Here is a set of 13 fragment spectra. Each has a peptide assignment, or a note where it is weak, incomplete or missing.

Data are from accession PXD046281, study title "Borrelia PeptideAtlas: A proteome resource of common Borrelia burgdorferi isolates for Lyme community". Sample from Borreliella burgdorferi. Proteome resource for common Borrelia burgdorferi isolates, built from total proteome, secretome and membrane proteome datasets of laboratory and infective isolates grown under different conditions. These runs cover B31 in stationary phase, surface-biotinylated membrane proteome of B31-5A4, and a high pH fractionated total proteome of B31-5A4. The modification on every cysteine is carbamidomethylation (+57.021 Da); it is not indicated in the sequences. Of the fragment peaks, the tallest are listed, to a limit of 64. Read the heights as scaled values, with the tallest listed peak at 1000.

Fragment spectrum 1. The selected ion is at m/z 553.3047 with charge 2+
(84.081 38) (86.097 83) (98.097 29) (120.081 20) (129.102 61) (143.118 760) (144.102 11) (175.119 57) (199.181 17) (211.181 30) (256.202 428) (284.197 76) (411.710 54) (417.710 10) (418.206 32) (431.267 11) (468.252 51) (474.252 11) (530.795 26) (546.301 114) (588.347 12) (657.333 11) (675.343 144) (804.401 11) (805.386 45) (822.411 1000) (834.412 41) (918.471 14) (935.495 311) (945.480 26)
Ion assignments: 675.343: y5, 822.411: y6 +F, 411.710: y6^2+, 935.495: y7 +L, 468.252: y7^2+, 284.197: b2 +[Acetyl]-KL, 431.267: b3 +F, 129.102: y1-H2O, 657.333: y5-H2O, 804.401: y6-H2O, 805.386: y6-NH3, 918.471: y7-NH3, 143.118: a1, 256.202: a2, 84.081: imm(K-NH3), 86.097: imm(L/I), 120.081: imm(F)
Hits:
* [Acetyl]-KLFDHYIK	almost certain, 98%
Monoisotopic mass: 1104.5968 Da
Matched intensity: 88%
Stretches of unproven order: D4-K8

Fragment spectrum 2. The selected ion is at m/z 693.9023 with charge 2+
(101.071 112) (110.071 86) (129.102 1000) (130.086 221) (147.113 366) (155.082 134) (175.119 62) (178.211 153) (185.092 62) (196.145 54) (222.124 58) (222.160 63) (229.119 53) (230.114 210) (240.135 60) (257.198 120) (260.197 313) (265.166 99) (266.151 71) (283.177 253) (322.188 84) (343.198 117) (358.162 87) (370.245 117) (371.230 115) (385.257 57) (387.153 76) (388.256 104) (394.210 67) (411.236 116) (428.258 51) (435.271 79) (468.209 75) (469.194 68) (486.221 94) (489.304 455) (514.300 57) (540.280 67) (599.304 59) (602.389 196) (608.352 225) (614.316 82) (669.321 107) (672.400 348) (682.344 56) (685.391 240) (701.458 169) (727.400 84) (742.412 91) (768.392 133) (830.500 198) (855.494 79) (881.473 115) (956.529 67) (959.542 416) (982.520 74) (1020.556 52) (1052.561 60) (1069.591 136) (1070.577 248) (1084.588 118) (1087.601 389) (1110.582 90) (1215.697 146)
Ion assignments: none made
Hits: unassigned

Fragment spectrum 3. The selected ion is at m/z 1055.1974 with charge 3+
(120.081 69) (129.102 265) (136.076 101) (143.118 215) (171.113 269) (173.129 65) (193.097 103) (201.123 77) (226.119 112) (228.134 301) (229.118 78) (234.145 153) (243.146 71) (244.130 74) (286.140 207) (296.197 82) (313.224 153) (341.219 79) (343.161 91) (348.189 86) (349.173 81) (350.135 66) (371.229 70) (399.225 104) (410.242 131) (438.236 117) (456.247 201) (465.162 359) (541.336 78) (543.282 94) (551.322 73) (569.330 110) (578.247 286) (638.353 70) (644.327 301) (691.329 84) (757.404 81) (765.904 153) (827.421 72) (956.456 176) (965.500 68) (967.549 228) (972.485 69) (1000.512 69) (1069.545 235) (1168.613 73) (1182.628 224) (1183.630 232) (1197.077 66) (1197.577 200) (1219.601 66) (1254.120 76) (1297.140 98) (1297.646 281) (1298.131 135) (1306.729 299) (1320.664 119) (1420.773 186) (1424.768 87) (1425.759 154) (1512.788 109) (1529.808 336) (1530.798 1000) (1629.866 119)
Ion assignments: none made
Hits: no confident match

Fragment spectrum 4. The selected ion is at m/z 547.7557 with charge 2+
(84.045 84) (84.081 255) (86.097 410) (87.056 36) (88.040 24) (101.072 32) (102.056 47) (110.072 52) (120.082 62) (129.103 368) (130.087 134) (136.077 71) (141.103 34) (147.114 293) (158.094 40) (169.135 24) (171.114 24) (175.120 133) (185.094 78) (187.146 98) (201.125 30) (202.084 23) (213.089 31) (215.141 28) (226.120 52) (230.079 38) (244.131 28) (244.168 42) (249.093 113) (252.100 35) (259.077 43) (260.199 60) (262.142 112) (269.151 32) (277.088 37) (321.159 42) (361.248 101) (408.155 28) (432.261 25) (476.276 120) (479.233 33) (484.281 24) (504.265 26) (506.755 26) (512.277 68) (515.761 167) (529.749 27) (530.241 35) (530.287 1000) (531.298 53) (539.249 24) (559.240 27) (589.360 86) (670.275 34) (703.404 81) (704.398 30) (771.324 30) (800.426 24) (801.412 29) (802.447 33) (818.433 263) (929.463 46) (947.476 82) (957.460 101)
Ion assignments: 147.114: y1 +K, 260.199: y2 +L, 361.248: y3 +T, 476.276: y4 +D, 589.360: y5 +I, 703.404: y6 +N, 818.433: y7 +N[Deamidated], 947.476: y8 +E, 277.088: b2 +M[Oxidation]E, 129.103: y1-H2O, 130.087: y1-NH3, 800.426: y7-H2O, 801.412: y7-NH3, 929.463: y8-H2O, 213.089: b2-CH4SO, 259.077: b2-H2O, 670.275: b6-CH4SO, 771.324: b7-CH4SO, 249.093: a2, 515.761: prec-CH4SO^2+, 539.249: prec-NH3^2+, 84.045: imm(E-H2O), 84.081: imm(K-NH3), 86.097: imm(L/I), 87.056: imm(N), 88.040: imm(D), 102.056: imm(E), 704.398: y6 13C
Hits:
* M[Oxidation]EN[Deamidated]NIDTLK	more likely than not, 80%
* M[Oxidation]ENN[Deamidated]IDTLK	less likely, 20%
The peaks do not settle the modification site.

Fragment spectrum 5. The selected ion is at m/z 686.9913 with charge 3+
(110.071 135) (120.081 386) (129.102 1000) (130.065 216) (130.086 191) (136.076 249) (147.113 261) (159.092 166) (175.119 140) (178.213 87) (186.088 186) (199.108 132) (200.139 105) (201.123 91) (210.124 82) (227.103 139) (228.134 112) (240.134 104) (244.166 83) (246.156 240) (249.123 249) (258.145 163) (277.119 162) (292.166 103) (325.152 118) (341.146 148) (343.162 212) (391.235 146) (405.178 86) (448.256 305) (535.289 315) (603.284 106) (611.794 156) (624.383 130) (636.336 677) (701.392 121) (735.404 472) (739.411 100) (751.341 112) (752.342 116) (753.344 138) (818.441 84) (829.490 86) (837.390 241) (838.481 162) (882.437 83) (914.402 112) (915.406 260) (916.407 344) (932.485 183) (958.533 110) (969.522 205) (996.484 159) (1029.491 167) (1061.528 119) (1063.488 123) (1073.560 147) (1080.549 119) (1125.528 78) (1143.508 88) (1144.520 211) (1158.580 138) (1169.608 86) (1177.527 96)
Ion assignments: 147.113: y1 +K, 391.235: y3 +PF, 448.256: y4 +G, 535.289: y5 +S, 636.336: y6 +T, 735.404: y7 +V, 882.437: y8 +M[Oxidation], 996.484: y9 +N, 1125.528: y10 +E, 611.794: y11^2+ +P, 292.166: b2 +YK, 837.390: b7, 1063.488: b9 +PE, 1177.527: b10 +N, 129.102: y1-H2O, 130.086: y1-NH3, 818.441: y8-CH4SO, 932.485: y9-CH4SO, 1061.528: y10-CH4SO, 1158.580: y11-CH4SO, 603.284: y11-NH3^2+, 199.108: internal PE-CO, 201.123: internal VT, 227.103: internal PE, 341.146: internal PEN, 343.162: internal TSGP, 120.081: imm(F), 136.076: imm(Y), 159.092: imm(W)
Hits:
* YKGNWTSPENM[Oxidation]VTSGPFK	almost certain, 99%
Monoisotopic mass: 2057.9517 Da
Matched intensity: 56%
Stretches of unproven order: Y1-K2, G3-S7, P16-F17

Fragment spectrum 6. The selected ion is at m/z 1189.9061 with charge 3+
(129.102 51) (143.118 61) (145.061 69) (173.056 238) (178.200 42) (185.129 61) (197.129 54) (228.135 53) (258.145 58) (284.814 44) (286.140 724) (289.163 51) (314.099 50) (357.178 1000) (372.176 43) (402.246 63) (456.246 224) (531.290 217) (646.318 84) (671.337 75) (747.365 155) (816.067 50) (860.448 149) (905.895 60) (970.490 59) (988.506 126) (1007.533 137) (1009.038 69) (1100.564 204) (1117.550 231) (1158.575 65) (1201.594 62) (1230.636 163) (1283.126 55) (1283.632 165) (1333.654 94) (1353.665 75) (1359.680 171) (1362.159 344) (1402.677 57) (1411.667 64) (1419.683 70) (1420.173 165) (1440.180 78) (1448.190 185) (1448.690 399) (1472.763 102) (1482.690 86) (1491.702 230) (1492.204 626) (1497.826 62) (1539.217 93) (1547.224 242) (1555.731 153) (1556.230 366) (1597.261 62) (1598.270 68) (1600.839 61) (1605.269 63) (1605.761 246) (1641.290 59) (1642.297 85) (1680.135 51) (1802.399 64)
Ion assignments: 289.163: y2 +NR, 402.246: y3 +I, 531.290: y4 +E, 646.318: y5 +D, 747.365: y6 +T, 860.448: y7 +L, 988.506: y8 +Q, 1117.550: y9 +E, 1230.636: y10 +I, 1359.680: y11 +E, 1472.763: y12 +I, 1007.533: y17^2+, 1100.564: y19^2+ +AD, 1201.594: y21^2+ +SD, 1283.126: y22^2+ +Y, 1333.654: y23^2+ +T, 1362.159: y24^2+ +G, 1419.683: y25^2+ +N[Deamidated], 1448.190: y26^2+ +G, 1491.702: y27^2+ +S, 1555.731: y28^2+ +Q, 1605.269: y29^2+ +V, 970.490: y8-H2O, 671.337: y11-H2O^2+, 1482.690: y27-H2O^2+, 1547.224: y28-NH3^2+, 258.145: internal GSI, 357.178: internal EIN, 372.176: internal EIE, 1283.632: y22^2+ 13C, 1420.173: y25^2+ 13C, 1448.690: y26^2+ 13C, 1492.204: y27^2+ 13C, 1556.230: y28^2+ 13C, 1605.761: y29^2+ 13C
Hits:
* [Acetyl]-ELAVQSGN[Deamidated]GTYSDADRGSIQIEIEQLTDEINR at M+3	highly likely, 85%
* [Acetyl]-ELAVQ[Deamidated]SGN[Deamidated]GTYSDADRGSIQIEIEQLTDEINR at M+2	less likely, 15%
A deamidated peptide is hard to tell from a heavier isotope of the unmodified one.
Monoisotopic mass: 3563.6863 Da
Matched intensity: 70%
Stretches of unproven order: E1-A3, S12-D13, A14-D15, R16-Q20, N31-R32

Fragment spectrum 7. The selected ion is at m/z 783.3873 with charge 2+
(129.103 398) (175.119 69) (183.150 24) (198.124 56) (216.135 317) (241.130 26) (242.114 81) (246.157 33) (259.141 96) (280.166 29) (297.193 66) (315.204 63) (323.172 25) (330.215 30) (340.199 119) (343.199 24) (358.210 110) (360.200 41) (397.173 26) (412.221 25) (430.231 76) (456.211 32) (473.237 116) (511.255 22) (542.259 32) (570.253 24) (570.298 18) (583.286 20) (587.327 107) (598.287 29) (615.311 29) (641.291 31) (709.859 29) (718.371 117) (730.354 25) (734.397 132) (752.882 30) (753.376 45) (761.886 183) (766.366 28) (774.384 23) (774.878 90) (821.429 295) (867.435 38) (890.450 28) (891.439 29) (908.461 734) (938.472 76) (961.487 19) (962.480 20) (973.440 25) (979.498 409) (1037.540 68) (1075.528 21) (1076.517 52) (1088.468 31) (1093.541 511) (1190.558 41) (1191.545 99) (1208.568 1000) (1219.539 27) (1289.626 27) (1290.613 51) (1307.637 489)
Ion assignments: 175.119: y1 +R, 246.157: y2 +A, 360.200: y3 +N, 587.327: y5 +LN, 734.397: y6 +F, 821.429: y7 +S, 908.461: y8 +S, 979.498: y9 +A, 1093.541: y10 +N, 1208.568: y11 +D, 1307.637: y12 +V, 718.371: y13^2+ +K, 570.298: y5-NH3, 890.450: y8-H2O, 891.439: y8-NH3, 961.487: y9-H2O, 962.480: y9-NH3, 1075.528: y10-H2O, 1076.517: y10-NH3, 1190.558: y11-H2O, 1191.545: y11-NH3, 1289.626: y12-H2O, 1290.613: y12-NH3, 709.859: y13-NH3^2+, 774.384: prec-NH3^2+, 343.199: internal KVD, 774.878: prec-NH3^2+ 13C
Hits:
* [Acetyl]-SKVDNASSFLNNAR at M+1	highly likely, 90%
Monoisotopic mass: 1563.7641 Da
Matched intensity: 65%
Stretches of unproven order: L10-N11

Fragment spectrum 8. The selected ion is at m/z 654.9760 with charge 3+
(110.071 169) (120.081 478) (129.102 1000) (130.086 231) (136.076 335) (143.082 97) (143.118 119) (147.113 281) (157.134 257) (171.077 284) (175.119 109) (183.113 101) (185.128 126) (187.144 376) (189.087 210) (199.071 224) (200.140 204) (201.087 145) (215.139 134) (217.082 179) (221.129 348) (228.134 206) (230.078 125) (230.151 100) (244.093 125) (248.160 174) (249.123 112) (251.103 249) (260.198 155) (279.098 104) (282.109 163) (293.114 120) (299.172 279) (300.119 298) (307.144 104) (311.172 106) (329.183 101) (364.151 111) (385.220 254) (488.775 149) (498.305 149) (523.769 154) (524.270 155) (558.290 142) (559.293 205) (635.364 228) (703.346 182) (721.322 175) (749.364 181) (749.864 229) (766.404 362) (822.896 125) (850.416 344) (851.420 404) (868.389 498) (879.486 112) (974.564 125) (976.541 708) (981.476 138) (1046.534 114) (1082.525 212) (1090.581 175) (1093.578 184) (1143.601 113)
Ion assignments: none made
Hits: not identified

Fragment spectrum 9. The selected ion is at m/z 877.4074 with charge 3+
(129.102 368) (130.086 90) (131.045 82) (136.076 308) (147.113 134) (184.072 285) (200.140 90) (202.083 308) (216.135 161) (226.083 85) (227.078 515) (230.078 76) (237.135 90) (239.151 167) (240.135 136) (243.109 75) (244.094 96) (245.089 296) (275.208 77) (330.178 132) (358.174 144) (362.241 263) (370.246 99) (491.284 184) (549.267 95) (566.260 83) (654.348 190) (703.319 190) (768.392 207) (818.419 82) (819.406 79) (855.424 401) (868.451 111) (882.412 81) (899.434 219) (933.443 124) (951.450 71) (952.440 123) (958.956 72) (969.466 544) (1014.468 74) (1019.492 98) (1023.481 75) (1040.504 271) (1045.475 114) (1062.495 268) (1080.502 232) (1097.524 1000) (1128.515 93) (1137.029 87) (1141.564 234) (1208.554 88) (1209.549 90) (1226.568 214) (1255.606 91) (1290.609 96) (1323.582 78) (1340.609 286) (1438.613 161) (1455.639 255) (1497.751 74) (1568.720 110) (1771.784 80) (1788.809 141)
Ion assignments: 147.113: y1 +K, 275.208: y2 +K, 362.241: y3 +S, 491.284: y4 +E, 654.348: y5 +Y, 768.392: y6 +N, 855.424: y7 +S, 969.466: y8 +N, 1040.504: y9 +A, 1097.524: y10 +G, 549.267: y10^2+, 1226.568: y11 +E, 1340.609: y12 +N, 1455.639: y13 +D, 1568.720: y14 +L, 1788.809: y16 +GY, 958.956: y17^2+ +K, 1137.029: y20^2+ +NNQ, 1062.495: b9, 1290.609: b11 +LD, 129.102: y1-H2O, 130.086: y1-NH3, 951.450: y8-H2O, 952.440: y8-NH3, 1023.481: y9-NH3, 1080.502: y10-NH3, 1208.554: y11-H2O, 1209.549: y11-NH3, 1323.582: y12-NH3, 1438.613: y13-NH3, 1771.784: y16-NH3, 1014.468: y18-NH3^2+, 1128.515: y20-NH3^2+, 184.072: internal NS-H2O, 202.083: internal NS, 216.135: internal SK, 226.083: internal NE-H2O, 230.078: internal DN, 243.109: internal NQ, 244.094: internal NE, 136.076: imm(Y)
Hits:
* [Acetyl]-SN[Deamidated]LNNQKGYLDNEGANSNYESKK	more likely than not, 65%
* [Acetyl]-SNLNN[Deamidated]QKGYLDNEGANSNYESKK	less likely, 20%
* [Acetyl]-SNLN[Deamidated]NQKGYLDNEGANSNYESKK	less likely, 5%
The peaks do not settle the modification site.

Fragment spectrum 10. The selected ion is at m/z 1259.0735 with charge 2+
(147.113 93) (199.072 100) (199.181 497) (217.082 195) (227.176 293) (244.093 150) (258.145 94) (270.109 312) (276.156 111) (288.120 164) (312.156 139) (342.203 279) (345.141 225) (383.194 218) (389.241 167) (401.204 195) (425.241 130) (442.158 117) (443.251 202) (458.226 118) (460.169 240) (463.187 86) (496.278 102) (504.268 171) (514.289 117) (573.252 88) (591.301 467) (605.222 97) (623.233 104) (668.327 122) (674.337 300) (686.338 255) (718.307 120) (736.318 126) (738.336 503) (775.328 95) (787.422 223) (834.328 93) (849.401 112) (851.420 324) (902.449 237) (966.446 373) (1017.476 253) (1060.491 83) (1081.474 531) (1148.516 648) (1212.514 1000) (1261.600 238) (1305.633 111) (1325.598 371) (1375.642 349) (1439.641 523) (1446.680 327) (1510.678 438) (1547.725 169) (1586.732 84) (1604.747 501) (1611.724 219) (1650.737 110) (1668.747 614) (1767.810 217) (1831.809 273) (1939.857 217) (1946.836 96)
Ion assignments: 147.113: y1 +K, 276.156: y2 +E, 389.241: y3 +L, 504.268: y4 +D, 591.301: y5 +S, 738.336: y6 +M[Oxidation], 851.420: y7 +I, 966.446: y8 +D, 1081.474: y9 +D, 1212.514: y10 +M, 1325.598: y11 +I, 1439.641: y12 +N, 1510.678: y13 +A, 1611.724: y14 +T, 1668.747: y15 +G, 1831.809: y16 +Y, 1946.836: y17 +D, 227.176: b2 +LI, 342.203: b3 +D, 443.251: b4 +T, 514.289: b5 +A, 686.338: b7 +GD, 849.401: b8 +Y, 1305.633: b13, 258.145: y2-H2O, 674.337: y6-CH4SO, 787.422: y7-CH4SO, 902.449: y8-CH4SO, 1017.476: y9-CH4SO, 1148.516: y10-CH4SO, 1261.600: y11-CH4SO, 1375.642: y12-CH4SO, 1446.680: y13-CH4SO, 1547.725: y14-CH4SO, 1604.747: y15-CH4SO, 1650.737: y15-H2O, 1767.810: y16-CH4SO, 1939.857: y18-CH4SO, 425.241: b4-H2O, 496.278: b5-H2O, 668.327: b7-H2O, 1060.491: b11-H2O, 199.181: a2, 199.072: internal DT-H2O, 217.082: internal DT, 244.093: internal AGD, 270.109: internal DTA-H2O, 288.120: internal DTA, 345.141: internal DTAG, 401.204: internal IDTA, 463.187: internal DIM[Oxidation]S
Hits:
* LIDTAGDYGTANIMDDIM[Oxidation]SDLEK	almost certain, 99%
Monoisotopic mass: 2516.1298 Da
Matched intensity: 89%
Stretches of unproven order: none

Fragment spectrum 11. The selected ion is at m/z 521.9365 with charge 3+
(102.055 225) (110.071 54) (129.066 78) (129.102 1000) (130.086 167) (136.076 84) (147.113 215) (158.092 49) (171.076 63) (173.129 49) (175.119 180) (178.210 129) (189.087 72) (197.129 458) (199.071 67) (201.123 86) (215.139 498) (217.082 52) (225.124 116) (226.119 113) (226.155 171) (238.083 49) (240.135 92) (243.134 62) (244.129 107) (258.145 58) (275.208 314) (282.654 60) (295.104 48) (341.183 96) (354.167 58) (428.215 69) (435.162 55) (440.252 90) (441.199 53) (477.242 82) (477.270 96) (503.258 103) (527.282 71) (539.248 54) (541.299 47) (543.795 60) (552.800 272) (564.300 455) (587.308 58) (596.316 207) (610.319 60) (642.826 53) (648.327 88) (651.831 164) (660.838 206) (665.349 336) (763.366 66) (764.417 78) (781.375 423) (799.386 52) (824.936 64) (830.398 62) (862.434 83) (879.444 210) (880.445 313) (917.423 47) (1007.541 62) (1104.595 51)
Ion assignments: 147.113: y1 +K, 275.208: y2 +K, 477.270: y4 +SN[Deamidated], 564.300: y5 +S, 282.654: y5^2+, 665.349: y6 +T, 764.417: y7 +V, 879.444: y8 +D, 1007.541: y9 +K, 1104.595: y10 +P, 552.800: y10^2+, 596.316: y11^2+ +S, 660.838: y12^2+ +E, 243.134: b2 +EI, 799.386: b7, 129.102: y1-H2O, 130.086: y1-NH3, 648.327: y6-NH3, 543.795: y10-H2O^2+, 651.831: y12-H2O^2+, 225.124: b2-H2O, 354.167: b3-H2O, 441.199: b4-H2O, 781.375: b7-H2O, 880.445: b8-H2O, 102.055: a1, 215.139: a2, 171.076: internal TS-H2O, 173.129: internal VT-CO, 189.087: internal TS, 199.071: internal ES-H2O, 201.123: internal VT, 217.082: internal ES, 226.155: internal PK, 244.129: internal KD, 341.183: internal PKD, 428.215: internal SPKD, 440.252: internal PKDV, 541.299: internal PKDVT
Hits:
* EIESPKDVTSSN[Deamidated]KK at M+1	almost certain, 99%
Monoisotopic mass: 1561.7835 Da
Matched intensity: 75%
Stretches of unproven order: E1-I2, S11-N12

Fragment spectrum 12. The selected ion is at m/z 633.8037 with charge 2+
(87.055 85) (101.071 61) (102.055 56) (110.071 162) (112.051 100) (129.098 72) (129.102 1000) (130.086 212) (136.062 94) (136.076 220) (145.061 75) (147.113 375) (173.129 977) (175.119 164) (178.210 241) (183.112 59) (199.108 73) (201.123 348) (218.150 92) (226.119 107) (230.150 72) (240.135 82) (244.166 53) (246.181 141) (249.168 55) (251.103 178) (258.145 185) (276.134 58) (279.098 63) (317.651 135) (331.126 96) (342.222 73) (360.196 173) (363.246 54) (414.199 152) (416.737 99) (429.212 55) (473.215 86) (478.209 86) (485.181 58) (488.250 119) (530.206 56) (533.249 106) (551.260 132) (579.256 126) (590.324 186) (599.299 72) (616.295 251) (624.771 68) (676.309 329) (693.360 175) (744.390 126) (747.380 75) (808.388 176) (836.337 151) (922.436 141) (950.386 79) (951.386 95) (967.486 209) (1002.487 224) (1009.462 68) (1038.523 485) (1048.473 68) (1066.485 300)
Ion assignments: 147.113: y1 +K, 246.181: y2 +V, 693.360: y6, 808.388: y7 +N[Deamidated], 922.436: y8 +N, 1009.462: y9 +S, 1066.485: y10 +G, 201.123: b2 +SL, 258.145: b3 +G, 129.102: y1-H2O, 130.086: y1-NH3, 744.390: y7-CH4SO, 1002.487: y10-CH4SO, 1048.473: y10-H2O, 183.112: b2-H2O, 240.135: b3-H2O, 173.129: a2, 230.150: a3, 87.055: imm(N)
Hits:
* SLGSNN[Deamidated]SM[Oxidation]NVVK	highly likely, 90%
Monoisotopic mass: 1265.5922 Da
Matched intensity: 47%
Stretches of unproven order: S1-L2, S7-V10

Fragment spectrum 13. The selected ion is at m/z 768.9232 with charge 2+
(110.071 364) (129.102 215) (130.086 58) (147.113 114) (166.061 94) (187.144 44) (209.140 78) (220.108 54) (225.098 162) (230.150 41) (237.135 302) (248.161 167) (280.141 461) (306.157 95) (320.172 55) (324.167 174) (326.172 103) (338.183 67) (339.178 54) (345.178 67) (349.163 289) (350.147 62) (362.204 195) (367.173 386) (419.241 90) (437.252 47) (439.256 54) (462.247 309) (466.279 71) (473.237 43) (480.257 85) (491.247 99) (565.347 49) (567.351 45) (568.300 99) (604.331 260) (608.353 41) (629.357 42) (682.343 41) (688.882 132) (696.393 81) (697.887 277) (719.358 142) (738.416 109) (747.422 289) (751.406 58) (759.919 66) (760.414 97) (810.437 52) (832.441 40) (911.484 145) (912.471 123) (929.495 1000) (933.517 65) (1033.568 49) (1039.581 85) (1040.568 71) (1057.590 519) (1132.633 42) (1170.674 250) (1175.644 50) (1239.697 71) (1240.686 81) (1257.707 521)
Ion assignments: 147.113: y1 +K, 248.161: y2 +T, 362.204: y3 +N, 491.247: y4 +E, 604.331: y5 +L, 719.358: y6 +D, 832.441: y7 +I, 929.495: y8 +P, 1057.590: y9 +K, 1170.674: y10 +I, 1257.707: y11 +S, 629.357: y11^2+, 697.887: y12^2+ +H, 129.102: y1-H2O, 130.086: y1-NH3, 230.150: y2-H2O, 345.178: y3-NH3, 473.237: y4-H2O, 911.484: y8-H2O, 912.471: y8-NH3, 1039.581: y9-H2O, 1040.568: y9-NH3, 1239.697: y11-H2O, 1240.686: y11-NH3, 688.882: y12-H2O^2+, 338.183: a3, 759.919: prec-NH3^2+, 225.098: internal HS, 326.172: internal PID, 439.256: internal PIDL, 466.279: internal HSIK, 568.300: internal PIDLE, 682.343: internal PIDLEN, 110.071: imm(H), 760.414: prec-NH3^2+ 13C
Hits:
* [Acetyl]-VHSIKPIDLENTK at M+1	highly likely, 90%
Monoisotopic mass: 1534.8355 Da
Matched intensity: 62%
Stretches of unproven order: none